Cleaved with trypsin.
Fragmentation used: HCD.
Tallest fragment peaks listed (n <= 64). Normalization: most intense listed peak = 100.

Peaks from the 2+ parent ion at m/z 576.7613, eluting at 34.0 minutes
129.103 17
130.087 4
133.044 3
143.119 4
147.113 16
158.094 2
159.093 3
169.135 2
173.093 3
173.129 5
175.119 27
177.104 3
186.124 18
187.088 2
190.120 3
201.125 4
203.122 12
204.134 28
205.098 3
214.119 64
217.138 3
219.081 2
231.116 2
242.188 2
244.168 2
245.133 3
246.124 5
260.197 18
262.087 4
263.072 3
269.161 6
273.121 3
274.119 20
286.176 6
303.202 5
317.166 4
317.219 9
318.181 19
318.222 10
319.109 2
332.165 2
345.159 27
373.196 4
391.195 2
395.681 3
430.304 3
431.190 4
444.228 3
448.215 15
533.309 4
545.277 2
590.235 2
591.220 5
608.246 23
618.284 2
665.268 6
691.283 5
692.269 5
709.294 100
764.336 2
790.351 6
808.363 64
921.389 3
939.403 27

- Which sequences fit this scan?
  [Carbamyl]-GLMVTC[Carbamidomethyl]GTDR
Match confidence: 0.99
Competing matches: none

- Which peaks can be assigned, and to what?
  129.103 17 ?
130.087 4 ?
133.044 3 imm C(cam)
143.119 4 ?
147.113 16 ?
158.094 2 y1-NH3
159.093 3 ?
169.135 2 ?
173.093 3 ?
173.129 5 int VT-CO
175.119 27 y1
177.104 3 ?
186.124 18 a2
187.088 2 ?
190.120 3 ?
201.125 4 int VT
203.122 12 int MV-CO
204.134 28 ?
205.098 3 ?
214.119 64 b2
217.138 3 int LM-CO
219.081 2 ?
231.116 2 int MV
242.188 2 ?
244.168 2 ?
245.133 3 int LM
246.124 5 ?
260.197 18 ?
262.087 4 int TC[Carbamidomethyl]
263.072 3 ?
269.161 6 ?
273.121 3 y2-NH3
274.119 20 ?
286.176 6 ?
303.202 5 ?
317.166 4 a3
317.219 9 ?
318.181 19 ?
318.222 10 ?
319.109 2 int TC[Carbamidomethyl]G
332.165 2 int MVT
345.159 27 b3
373.196 4 ?
391.195 2 y3
395.681 3 y7-H2O++
430.304 3 ?
431.190 4 y4-NH3
444.228 3 b4
448.215 15 y4
533.309 4 ?
545.277 2 b5
590.235 2 y5-H2O
591.220 5 y5-NH3
608.246 23 y5
618.284 2 ?
665.268 6 ?
691.283 5 y6-H2O
692.269 5 y6-NH3
709.294 100 y6
764.336 2 ?
790.351 6 y7-H2O
808.363 64 y7
921.389 3 y8-H2O
939.403 27 y8

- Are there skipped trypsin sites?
  None.